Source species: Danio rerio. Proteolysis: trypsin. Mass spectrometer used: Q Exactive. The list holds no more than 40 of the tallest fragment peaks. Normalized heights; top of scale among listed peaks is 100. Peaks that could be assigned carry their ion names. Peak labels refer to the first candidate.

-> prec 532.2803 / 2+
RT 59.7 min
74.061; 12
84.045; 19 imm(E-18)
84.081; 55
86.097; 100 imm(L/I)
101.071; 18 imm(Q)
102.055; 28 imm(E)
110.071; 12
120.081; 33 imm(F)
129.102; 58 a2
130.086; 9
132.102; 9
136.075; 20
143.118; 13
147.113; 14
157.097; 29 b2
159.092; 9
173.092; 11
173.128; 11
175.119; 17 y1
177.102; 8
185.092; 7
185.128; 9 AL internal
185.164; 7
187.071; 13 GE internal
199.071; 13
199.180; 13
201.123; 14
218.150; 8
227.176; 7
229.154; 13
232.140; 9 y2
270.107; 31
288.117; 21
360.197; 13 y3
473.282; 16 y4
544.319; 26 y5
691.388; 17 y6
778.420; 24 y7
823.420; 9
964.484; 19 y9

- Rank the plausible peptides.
  VGESFALQGR 0.99

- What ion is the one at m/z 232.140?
  The m/z 232.140 peak is y2, meaning the last 2 residues (GR), charge 1+.

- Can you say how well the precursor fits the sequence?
  Referenced to the computed m/z of 532.2802, the error is +0.2 ppm.

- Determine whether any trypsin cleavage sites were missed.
  None present.

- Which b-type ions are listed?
  b2.